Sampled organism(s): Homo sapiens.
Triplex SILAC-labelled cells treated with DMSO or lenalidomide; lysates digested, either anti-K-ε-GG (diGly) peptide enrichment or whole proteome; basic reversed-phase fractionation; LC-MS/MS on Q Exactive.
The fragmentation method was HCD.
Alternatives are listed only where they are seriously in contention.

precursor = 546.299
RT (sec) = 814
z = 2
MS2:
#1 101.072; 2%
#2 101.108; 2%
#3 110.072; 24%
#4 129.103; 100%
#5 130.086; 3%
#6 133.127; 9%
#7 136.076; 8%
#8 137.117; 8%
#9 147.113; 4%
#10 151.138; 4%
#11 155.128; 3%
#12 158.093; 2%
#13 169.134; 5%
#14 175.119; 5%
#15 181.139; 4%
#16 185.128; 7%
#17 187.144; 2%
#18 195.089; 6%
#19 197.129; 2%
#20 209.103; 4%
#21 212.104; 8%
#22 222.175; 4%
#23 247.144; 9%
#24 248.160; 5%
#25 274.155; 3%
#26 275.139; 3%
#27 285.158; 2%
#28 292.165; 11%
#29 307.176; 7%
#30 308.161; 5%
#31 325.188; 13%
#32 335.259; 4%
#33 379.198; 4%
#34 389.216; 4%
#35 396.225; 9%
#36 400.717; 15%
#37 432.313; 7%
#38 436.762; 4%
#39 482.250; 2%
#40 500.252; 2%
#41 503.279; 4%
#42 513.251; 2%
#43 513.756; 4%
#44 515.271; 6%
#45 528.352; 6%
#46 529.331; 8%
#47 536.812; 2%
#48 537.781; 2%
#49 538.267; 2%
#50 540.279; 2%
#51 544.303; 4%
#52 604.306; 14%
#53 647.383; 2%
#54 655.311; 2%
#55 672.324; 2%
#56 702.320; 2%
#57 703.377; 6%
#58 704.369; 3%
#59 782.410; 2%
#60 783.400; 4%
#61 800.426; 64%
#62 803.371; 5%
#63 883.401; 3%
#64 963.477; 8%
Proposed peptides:
1. KYPVSQQNK 99%
Mods: none
Elemental formula: C48H78N14O15
Share of listed intensity explained: 53%
Bond coverage: 6 of 8
From protein: Tyrosine-protein kinase BTK (BTK, Q06187)
Species: Homo sapiens
Fragment matches:
101.072  immonium Q
101.108  a1
129.103  y1-H2O
130.086  y1-NH3
136.076  immonium Y
147.113  y1
274.155  b2-H2O
275.139  b2-NH3
292.165  b2
389.216  b3
400.717  y7 2+
482.250  y8 2+
500.252  y4-NH3
537.781  precursor-NH3 2+
540.279  internal PVSQQ
604.306  y5
703.377  b6
782.410  y7-H2O
783.400  y7-NH3
800.426  y7